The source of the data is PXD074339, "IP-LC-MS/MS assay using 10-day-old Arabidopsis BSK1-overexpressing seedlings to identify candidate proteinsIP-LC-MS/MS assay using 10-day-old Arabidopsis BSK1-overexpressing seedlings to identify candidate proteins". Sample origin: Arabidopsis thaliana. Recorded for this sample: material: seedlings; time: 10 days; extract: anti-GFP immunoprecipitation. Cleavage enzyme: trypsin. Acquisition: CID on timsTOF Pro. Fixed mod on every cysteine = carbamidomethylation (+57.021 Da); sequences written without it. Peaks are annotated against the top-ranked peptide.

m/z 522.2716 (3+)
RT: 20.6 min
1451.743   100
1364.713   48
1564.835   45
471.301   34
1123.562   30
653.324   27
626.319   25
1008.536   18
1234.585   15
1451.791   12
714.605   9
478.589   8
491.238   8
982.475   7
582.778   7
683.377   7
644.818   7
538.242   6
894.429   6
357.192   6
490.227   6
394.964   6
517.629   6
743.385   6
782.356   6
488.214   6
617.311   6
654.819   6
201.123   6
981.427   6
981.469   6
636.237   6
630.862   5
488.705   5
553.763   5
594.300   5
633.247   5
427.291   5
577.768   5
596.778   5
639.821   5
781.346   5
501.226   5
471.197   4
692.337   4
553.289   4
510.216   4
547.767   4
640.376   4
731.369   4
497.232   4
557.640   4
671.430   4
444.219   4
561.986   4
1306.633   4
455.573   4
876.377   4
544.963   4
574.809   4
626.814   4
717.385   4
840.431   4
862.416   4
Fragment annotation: y4 at 471.30; y8 at 1008.54; y9 +D at 1123.56; y10^2+ +Q at 626.32; y11 +I at 1364.71; y11^3+ at 455.57; y12 +S at 1451.74; b2 +LS at 201.12; b9^2+ at 547.77; b11^2+ +PN at 653.32; y9-H2O^2+ at 553.29; y9-NH3^2+ at 553.76; y10-NH3 at 1234.59; y10-H2O^2+ at 617.31; b11-NH3^2+ at 644.82; p at 1564.84; internal-DHER at 538.24
Interpretation: LSIQDHERDPNLK
Confidence: 0.99
Runners-up: none in contention
Modifications: none
Formula: C66H109N21O23
Precursor error: -4.8 ppm
Cleavages seen: 7 of 12
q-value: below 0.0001
Stretches of unproven order: H6-D9, P10-N11, L12-K13